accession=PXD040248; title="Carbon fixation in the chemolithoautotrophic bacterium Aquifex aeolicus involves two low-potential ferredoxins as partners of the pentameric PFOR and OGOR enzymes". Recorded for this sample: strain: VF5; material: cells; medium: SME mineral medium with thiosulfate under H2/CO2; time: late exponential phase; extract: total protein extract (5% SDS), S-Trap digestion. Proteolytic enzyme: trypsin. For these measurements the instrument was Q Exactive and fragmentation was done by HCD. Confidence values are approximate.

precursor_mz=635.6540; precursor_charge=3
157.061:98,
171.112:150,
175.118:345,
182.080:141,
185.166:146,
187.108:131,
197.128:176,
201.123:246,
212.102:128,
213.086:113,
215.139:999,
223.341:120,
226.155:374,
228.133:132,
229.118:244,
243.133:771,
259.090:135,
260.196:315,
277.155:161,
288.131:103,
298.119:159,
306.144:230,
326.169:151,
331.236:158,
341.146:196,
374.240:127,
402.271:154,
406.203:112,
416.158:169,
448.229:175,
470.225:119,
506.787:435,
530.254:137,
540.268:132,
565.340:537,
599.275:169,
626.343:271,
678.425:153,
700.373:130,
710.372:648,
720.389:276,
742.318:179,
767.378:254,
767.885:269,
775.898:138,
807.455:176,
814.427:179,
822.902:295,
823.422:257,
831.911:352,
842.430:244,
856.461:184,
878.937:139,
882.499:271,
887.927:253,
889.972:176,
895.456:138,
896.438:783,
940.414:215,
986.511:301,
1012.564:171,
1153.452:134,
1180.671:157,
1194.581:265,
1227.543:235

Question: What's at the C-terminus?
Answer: That is lysine (K).

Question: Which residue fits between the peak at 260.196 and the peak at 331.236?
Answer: Spacing 71.040 -> alanine (A), residue mass 71.037.

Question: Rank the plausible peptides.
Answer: IEENPKEEEEIYAALK
Match confidence: confident

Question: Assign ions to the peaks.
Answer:
mz,ion
260.196,y2
331.236,y3
402.271,y4
565.340,y5
678.425,y6
807.455,y7
1194.581,y10
710.372,y12 2+
767.378,y13 2+
831.911,y14 2+
896.438,y15 2+
243.133,b2
1227.543,b10
822.902,y14-H2O 2+
887.927,y15-NH3 2+
215.139,a2
212.102,internal NP
226.155,internal PK
259.090,internal EE
277.155,internal IY
306.144,internal YAA
341.146,internal ENP
767.885,y13 2+ isotope

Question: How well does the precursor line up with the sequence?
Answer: Computed m/z 635.6544, giving -0.7 ppm error.

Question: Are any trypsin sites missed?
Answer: Missed sites: 1, after K6.

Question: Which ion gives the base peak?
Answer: The peak at m/z 215.139 belongs to a2, i.e. the first 2 residues (IE), charge 1+, minus CO.